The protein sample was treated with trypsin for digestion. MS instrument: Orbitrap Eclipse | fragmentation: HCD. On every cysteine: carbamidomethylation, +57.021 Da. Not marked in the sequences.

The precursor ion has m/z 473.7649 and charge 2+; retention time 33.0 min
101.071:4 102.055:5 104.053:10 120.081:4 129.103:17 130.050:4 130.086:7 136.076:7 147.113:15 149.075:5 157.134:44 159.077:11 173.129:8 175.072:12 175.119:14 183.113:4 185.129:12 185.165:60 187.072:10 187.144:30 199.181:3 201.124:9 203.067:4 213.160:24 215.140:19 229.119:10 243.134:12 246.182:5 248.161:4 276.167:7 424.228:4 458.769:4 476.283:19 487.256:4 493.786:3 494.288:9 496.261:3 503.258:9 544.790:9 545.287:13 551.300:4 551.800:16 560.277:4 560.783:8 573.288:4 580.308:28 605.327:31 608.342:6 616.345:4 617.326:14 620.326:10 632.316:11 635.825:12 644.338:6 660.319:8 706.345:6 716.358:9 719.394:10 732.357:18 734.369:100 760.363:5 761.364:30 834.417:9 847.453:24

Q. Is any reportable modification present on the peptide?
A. No modifications to list.

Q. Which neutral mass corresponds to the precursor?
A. 945.515 Da, where the mass equals 2 times (m/z − 1.00728).

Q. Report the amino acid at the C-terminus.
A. R = arginine.

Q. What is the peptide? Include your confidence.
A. VLEESITR
Estimated probability: 99%

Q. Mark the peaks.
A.
y1	175.119
y2	276.167
y4	476.283
y5	605.327
y6	734.369
y7	847.453
y7²⁺	424.228
b2	213.160
y6-H2O	716.358
a2	185.165
immonium E	102.055
Probably co-isolated: LDVGSTEVK (2+, m/z 474.26): y1 147.113, b2 229.119, y2 246.182, b6 573.288, y6 620.326, y7 719.394, y8 834.417